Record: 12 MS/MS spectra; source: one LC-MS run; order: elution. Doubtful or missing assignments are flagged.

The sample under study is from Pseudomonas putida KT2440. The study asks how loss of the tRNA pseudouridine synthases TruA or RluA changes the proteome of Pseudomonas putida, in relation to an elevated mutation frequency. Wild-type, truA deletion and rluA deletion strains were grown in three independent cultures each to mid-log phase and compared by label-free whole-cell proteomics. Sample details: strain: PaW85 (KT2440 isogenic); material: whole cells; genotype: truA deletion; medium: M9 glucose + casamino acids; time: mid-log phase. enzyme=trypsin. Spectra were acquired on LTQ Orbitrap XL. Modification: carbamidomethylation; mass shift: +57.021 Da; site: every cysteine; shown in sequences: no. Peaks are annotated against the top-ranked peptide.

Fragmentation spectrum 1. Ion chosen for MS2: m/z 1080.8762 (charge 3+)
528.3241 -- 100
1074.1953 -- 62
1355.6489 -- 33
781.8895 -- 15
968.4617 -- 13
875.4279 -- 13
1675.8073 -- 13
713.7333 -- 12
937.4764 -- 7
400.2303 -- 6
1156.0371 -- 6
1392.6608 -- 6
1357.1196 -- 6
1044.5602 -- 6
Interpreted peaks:
400.2303  y3
528.3241  y4
1675.8073  y15
937.4764  b10
781.8895  b15 2+
1355.6489  b26 2+
1074.1953  parent-NH3 3+
Peptide: RAGQPAAEGVHWSSKGEGEFEVATIDKPQR selected as M+3
Assignment confidence: 40%
Competing matches: RAGQPAAEGVHWSSKGEGEFEVATVEKPQR selected as M+3 (confidence 20%)
Precursor neutral mass: 3239.607 Da (M+3 peak)

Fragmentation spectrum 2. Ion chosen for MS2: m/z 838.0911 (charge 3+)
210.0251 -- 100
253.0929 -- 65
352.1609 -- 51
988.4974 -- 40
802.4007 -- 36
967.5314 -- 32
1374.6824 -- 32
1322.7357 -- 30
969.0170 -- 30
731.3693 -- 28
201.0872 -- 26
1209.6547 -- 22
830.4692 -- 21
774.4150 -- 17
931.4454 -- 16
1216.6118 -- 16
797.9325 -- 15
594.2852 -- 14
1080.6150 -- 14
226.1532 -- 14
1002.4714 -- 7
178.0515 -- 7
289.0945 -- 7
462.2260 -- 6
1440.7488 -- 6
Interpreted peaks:
731.3693  y7
802.4007  y8
931.4454  y9
1002.4714  y10
1440.7488  y14
969.0170  y19 2+
Peptide: GECQVALSPKPLDIAEAGQDGNLK selected as M+2
Assignment confidence: 90%
Bonds covered: 6 of 23 | Species: Pseudomonas putida | Precursor neutral mass: 2511.251 Da (M+2 peak)

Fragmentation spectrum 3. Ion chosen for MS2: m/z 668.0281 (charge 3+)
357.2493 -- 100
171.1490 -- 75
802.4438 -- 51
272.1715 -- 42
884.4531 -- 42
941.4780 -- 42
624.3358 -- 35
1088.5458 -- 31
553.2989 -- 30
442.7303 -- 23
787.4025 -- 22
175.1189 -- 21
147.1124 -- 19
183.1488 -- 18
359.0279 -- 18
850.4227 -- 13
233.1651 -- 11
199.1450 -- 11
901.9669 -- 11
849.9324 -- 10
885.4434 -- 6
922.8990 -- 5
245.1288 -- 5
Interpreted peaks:
147.1124  y1
553.2989  y5
624.3358  y6
787.4025  y7
884.4531  y8
442.7303  y8 2+
941.4780  y9
1088.5458  y10
901.9669  y17 2+
199.1450  b2
171.1490  a2
Peptide: VVDGKTSLLFGPYAGFTTK selected as M+1
Assignment confidence: 90%
Bonds covered: 8 of 18 | Species: Pseudomonas putida | Precursor neutral mass: 2001.062 Da (M+1 peak)

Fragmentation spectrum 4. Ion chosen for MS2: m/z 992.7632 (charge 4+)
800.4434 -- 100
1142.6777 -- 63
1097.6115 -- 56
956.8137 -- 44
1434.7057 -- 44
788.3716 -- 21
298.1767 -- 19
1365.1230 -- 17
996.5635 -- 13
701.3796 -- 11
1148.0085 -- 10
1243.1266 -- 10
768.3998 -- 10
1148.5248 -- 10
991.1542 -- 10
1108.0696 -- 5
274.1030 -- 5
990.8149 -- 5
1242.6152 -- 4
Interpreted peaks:
1242.6152  y23 2+
1434.7057  y27 2+
956.8137  y27 3+
701.3796  b7
800.4434  b8
996.5635  b10
1097.6115  b11
274.1030  internal-SEG
298.1767  internal-PVT
1243.1266  y23 2+ isotope
Peptide: RTMIAAGVPVTPGTEGNVADIHEALSEGDRIGYPVMLK selected as M+3
Assignment confidence: 60%
Precursor neutral mass: 3967.024 Da (M+3 peak)

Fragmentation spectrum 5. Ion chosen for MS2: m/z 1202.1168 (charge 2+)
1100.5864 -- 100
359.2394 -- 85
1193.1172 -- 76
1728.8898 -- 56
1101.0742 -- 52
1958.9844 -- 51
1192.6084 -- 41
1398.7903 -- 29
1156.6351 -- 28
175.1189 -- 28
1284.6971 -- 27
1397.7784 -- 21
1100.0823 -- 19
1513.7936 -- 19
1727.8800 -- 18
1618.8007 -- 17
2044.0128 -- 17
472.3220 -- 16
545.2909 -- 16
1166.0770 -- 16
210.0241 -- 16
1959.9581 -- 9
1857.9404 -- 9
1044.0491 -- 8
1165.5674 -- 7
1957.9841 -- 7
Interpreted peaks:
175.1189  y1
359.2394  y3
472.3220  y4
1156.6351  y10
1284.6971  y11
1397.7784  y12
1727.8800  y15
1957.9841  y17
1100.0823  y19 2+
545.2909  b5
1192.6084  parent-NH3 2+
1100.5864  y19 2+ isotope
1193.1172  parent-NH3 2+ isotope
1398.7903  y12 isotope
1728.8898  y15 isotope
1958.9844  y17 isotope
Peptide: SDLKTESQDLQQEENALIALR selected as M+2
Assignment confidence: 98%
Bonds covered: 10 of 20 | Species: Pseudomonas putida | Precursor neutral mass: 2402.219 Da (M+2 peak)

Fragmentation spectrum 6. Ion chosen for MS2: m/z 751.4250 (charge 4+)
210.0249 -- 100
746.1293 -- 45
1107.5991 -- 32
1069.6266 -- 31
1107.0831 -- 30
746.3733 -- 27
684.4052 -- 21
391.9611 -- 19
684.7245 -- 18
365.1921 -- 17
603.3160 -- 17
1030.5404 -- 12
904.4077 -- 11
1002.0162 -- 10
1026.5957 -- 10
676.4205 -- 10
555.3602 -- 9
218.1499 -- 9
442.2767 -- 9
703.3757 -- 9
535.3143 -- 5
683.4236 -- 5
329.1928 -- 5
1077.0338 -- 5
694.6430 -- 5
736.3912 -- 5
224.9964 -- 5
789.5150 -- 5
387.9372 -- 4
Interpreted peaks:
329.1928  y3
442.2767  y4
555.3602  y5
683.4236  y6
1002.0162  y18 2+
1107.0831  y20 2+
365.1921  b3
676.4205  b6
Peptide: NLHLVVLPLDAHGRIDQDQALQLIGPR selected as M+1
Assignment confidence: 90%
Bonds covered: 8 of 26 | Species: Pseudomonas putida | Precursor neutral mass: 3001.671 Da (M+1 peak)

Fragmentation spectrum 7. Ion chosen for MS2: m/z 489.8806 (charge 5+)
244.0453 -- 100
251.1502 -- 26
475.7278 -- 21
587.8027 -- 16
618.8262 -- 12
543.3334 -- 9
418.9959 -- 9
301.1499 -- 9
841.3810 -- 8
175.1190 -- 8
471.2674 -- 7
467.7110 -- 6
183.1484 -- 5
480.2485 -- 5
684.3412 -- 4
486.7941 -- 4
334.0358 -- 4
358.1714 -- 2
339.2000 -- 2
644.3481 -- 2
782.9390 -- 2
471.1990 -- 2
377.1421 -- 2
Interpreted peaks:
486.7941  y9 2+
543.3334  y10 2+
251.1502  b2
587.8027  b10 2+
644.3481  b11 2+
Peptide: LHVEAPYHLNLALGDLLAKVEK selected as M+2
Assignment confidence: 60%
Precursor neutral mass: 2444.367 Da (M+2 peak)

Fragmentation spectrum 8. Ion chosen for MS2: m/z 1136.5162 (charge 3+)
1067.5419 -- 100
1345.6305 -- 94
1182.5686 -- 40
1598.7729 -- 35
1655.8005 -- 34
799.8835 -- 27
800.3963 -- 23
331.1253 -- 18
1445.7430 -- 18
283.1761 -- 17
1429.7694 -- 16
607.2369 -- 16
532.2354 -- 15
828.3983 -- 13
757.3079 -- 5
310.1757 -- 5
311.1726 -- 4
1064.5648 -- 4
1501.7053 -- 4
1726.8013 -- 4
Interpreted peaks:
310.1757  y2
1067.5419  y9
1182.5686  y10
1345.6305  y11
1501.7053  y13
1598.7729  y14
799.8835  y14 2+
1655.8005  y15
828.3983  y15 2+
607.2369  b5
311.1726  internal-GPGV
331.1253  internal-SQD
Peptide: EFSQDPGSANTGGDLGFAGPGVYDPAFEEALYK selected as M+1
Assignment confidence: 85%
Competing matches: EFSQDPGSAN[Deamidated]TGGDLGFAGPGVYDPAFEEALYK (confidence 5%)
Bonds covered: 8 of 32 | Species: Pseudomonas putida | Precursor neutral mass: 3406.527 Da (M+1 peak)

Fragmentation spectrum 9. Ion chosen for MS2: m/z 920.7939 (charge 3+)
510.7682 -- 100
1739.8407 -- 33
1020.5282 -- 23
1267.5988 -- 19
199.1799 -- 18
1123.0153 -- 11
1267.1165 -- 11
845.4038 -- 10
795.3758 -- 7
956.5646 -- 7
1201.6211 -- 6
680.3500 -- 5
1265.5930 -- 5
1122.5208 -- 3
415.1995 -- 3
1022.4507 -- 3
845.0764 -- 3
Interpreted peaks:
680.3500  y5
795.3758  y6
1020.5282  y8
510.7682  y8 2+
1267.1165  y20 2+
1201.6211  b10
1739.8407  b14
1265.5930  y10-NH3
199.1799  a2
415.1995  internal-WLD
Peptide: IIPYRGSWLDFEFDPKDCVFVR selected as M+1
Assignment confidence: 60%
Precursor neutral mass: 2759.360 Da (M+1 peak)

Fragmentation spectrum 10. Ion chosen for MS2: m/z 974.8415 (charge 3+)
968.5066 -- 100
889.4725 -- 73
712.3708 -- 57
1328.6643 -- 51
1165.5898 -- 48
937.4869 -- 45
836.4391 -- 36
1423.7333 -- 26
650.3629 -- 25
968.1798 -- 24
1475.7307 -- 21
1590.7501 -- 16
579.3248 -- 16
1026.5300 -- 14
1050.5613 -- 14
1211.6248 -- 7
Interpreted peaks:
889.4725  y7
1026.5300  y8
1423.7333  y12
712.3708  y12 2+
1211.6248  y21 2+
968.1798  parent-H2O 3+
968.5066  parent-NH3 3+
Peptide: QGLTVEDALKELAEPATQHPEVELFR selected as M+2
Assignment confidence: 60%
Precursor neutral mass: 2921.503 Da (M+2 peak)

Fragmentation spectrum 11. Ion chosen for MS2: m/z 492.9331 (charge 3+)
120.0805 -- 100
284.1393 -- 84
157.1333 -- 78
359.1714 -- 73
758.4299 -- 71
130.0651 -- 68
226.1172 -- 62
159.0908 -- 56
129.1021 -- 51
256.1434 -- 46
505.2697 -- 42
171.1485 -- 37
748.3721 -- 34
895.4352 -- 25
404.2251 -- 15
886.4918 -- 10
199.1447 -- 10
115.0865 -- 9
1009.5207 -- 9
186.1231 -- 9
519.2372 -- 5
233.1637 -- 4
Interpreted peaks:
404.2251  y3
505.2697  y4
748.3721  y6
895.4352  y7
157.1333  a2
120.0805  imm(F)
159.0908  imm(W)
Peptide: AIPWIFGWTQTR selected as M+1
Assignment confidence: 90%
Bonds covered: 4 of 11 | Species: Pseudomonas putida | Precursor neutral mass: 1475.777 Da (M+1 peak)

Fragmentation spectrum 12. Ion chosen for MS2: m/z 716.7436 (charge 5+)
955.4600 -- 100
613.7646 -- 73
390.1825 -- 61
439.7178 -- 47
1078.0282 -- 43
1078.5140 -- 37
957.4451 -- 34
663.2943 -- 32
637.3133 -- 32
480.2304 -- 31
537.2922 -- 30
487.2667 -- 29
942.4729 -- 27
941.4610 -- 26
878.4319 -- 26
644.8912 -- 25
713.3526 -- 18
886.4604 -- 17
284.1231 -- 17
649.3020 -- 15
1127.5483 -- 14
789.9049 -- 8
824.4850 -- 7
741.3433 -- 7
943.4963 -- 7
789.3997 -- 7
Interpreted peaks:
537.2922  y4
957.4451  y16 2+
1078.0282  y19 2+
1127.5483  y20 2+
480.2304  b4
390.1825  b7 2+
878.4319  b8
439.7178  b8 2+
613.7646  b11 2+
663.2943  b12 2+
741.3433  b14 2+
Peptide: RDAHPMAVMCGVVGALSAFYHDSLDINNPQHR selected as M+1
Assignment confidence: 90%
Bonds covered: 9 of 31 | Species: Pseudomonas putida | Precursor neutral mass: 3578.682 Da (M+1 peak)